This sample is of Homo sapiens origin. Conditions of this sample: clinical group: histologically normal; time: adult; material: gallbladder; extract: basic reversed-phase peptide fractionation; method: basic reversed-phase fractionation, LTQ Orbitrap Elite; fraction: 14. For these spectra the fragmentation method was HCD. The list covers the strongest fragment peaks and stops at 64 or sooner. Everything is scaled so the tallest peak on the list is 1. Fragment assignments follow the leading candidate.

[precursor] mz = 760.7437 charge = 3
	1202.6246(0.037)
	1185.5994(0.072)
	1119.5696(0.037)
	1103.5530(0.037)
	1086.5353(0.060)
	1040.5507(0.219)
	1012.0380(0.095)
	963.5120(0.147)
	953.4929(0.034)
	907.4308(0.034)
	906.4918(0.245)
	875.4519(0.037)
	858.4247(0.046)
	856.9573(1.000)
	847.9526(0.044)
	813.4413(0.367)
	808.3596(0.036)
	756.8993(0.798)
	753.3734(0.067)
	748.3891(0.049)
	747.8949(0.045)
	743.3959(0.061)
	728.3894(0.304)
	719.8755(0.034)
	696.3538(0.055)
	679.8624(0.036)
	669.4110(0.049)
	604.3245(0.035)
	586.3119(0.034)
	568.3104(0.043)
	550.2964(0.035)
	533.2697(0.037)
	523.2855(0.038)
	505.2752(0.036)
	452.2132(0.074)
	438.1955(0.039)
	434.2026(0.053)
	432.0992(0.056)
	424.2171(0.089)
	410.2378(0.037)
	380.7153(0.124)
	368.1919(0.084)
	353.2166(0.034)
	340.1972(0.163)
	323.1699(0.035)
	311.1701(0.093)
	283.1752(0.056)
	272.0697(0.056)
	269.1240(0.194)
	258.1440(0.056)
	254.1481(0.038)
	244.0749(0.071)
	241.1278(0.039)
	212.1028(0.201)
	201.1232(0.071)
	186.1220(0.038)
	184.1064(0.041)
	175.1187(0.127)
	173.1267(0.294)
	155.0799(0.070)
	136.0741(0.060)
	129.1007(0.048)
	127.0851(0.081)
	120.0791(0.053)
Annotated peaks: y(1) = 175.1187, y(6)^2 = 380.7153, y(7) = 875.4519, y(9) = 1103.5530, y(10) = 1202.6246, y(12)^2 = 679.8624, y(13)^2 = 728.3894, y(14)^2 = 756.8993, y(15)^2 = 813.4413, y(16)^2 = 856.9573, y(17)^2 = 906.4918, y(18)^2 = 963.5120, y(19)^2 = 1012.0380, y(20)^2 = 1040.5507, b(2) = 201.1232, b(3) = 258.1440, b(6) = 568.3104, y(6)-NH3 = 743.3959, y(7)-NH3 = 858.4247, y(9)-NH3 = 1086.5353, y(10)-NH3 = 1185.5994, y(13)-NH3^2 = 719.8755, y(14)-H2O^2 = 747.8949, y(14)-NH3^2 = 748.3891, y(16)-H2O^2 = 847.9526, b(5)-NH3 = 452.2132, b(6)-H2O = 550.2964, a(2) = 173.1267, GP-CO internal = 127.0851, GP internal = 155.0799, PN-CO internal = 184.1064, PN internal = 212.1028, PGV internal = 254.1481, GPN internal = 269.1240, PNV internal = 311.1701, PGVV internal = 353.2166, GPNV internal = 368.1919
Possible peptides:
  SIGPNVSLGPGVVVEDGVC(+57.02)IRR 0.99
Monoisotopic mass: 2279.2056 Da
Error: +1.6 ppm
Bond coverage: 14 of 21
Neutral mass: 2279.209 Da
Order taken from the database: S1-I2, G11-V12, V14-E15, G17-R21